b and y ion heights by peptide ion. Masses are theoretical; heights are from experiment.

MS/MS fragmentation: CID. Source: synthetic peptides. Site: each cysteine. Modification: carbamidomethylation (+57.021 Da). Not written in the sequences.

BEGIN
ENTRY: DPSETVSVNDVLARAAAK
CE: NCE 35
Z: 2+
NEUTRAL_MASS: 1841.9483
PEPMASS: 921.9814
# mass	I	label
530.209	10	b5
587.362	30	y6
629.278	20	b6
700.446	30	y7
707.904	30	y14 2+
799.515	70	y8
813.410	10	b16 2+
815.942	70	y16 2+
848.929	30	b17 2+
864.468	999	y17 2+
929.421	10	b9
1028.585	60	y10
1044.448	20	b10
1127.653	30	y11
1214.685	70	y12
1313.754	20	y13
1696.850	10	b17
END

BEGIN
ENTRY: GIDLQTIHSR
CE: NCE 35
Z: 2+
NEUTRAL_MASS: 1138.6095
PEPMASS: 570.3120
# mass	I	label
171.113	20	b2
262.151	91	y2
286.140	121	b3
399.210	252	y3
427.746	141	y7 2+
439.740	71	b8 2+
483.256	30	b9 2+
485.259	232	y8 2+
512.294	161	y4
527.282	131	b5
541.801	999	y9 2+
613.342	272	y5
628.330	40	b6
741.414	262	b7
854.484	50	y7
878.473	182	b8
965.505	30	b9
969.511	81	y8
END

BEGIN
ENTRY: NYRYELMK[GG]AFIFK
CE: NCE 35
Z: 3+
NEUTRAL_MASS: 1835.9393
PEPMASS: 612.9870
# mass	I	label
277.670	39	y4 2+
278.114	20	b2
294.181	411	y2
299.143	39	b4 2+
363.664	39	b5 2+
407.265	353	y3
420.206	78	b6 2+
434.215	549	b3
485.726	118	b7 2+
499.778	941	y7 2+
554.334	706	y4
556.320	882	y8 2+
597.278	372	b4
606.795	59	b8 2+
625.371	999	y5
642.314	176	b9 2+
702.373	98	y10 2+
715.848	176	b10 2+
726.321	725	b5
772.390	392	b11 2+
780.424	314	y11 2+
839.405	901	b6
845.924	392	b12 2+
861.955	451	y12 2+
867.509	784	y6
970.445	882	b7
998.549	196	y7
1111.633	59	y8
END

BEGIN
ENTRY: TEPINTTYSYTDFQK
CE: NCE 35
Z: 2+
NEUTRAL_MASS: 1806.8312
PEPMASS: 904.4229
# mass	I	label
422.240	20	y3
537.267	20	y4
638.314	30	y5
656.325	20	b6
740.851	30	y12 2+
757.373	20	b7
789.378	999	y13 2+
801.378	20	y6
888.410	80	y7
1051.473	70	y8
1152.521	50	y9
1253.568	30	y10
1367.611	60	y11
1577.748	30	y13
END